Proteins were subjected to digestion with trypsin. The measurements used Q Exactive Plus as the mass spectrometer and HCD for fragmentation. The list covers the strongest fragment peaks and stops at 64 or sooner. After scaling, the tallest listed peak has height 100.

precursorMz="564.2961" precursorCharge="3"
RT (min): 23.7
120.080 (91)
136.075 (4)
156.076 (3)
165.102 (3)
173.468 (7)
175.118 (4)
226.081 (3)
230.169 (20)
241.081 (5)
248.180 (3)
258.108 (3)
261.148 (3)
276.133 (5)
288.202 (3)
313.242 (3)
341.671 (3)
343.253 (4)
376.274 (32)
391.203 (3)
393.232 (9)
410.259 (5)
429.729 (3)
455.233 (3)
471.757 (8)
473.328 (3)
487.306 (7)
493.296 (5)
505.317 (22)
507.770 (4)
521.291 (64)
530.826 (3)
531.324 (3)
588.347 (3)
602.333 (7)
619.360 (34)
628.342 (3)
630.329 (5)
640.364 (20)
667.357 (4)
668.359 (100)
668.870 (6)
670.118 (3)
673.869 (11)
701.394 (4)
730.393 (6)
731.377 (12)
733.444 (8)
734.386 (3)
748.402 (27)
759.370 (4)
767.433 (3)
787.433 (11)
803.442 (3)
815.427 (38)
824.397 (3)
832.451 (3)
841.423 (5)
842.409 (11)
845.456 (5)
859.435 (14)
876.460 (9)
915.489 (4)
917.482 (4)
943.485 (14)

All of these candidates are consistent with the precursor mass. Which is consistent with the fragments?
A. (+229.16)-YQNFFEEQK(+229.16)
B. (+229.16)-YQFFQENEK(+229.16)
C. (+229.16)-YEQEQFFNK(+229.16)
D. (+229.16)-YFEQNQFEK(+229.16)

(+229.16)-YQFFQENEK(+229.16), option B. Matching the b and y ions to the spectrum gives 3 for A, 10 for B, 3 for C and 3 for D.

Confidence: secure
Ions assigned: {"668.36": "b3+", "120.08": "imm(F)", "521.29": "b2+", "815.43": "b4+", "619.36": "y3+", "376.27": "y1+", "748.40": "y4+", "505.32": "y2+", "640.36": "a3+", "230.17": "cleaved tag", "859.44": "y5-NH3+", "943.49": "b5+", "731.38": "y4-NH3+", "787.43": "a4+", "393.23": "b1+", "876.46": "y5+", "487.31": "y2-H2O+", "602.33": "y3-NH3+", "730.39": "y4-H2O+", "276.13": "internal QF", "493.30": "a2+", "136.08": "imm(Y)", "915.49": "a5+", "429.73": "y5-H2O++", "258.11": "internal QE"}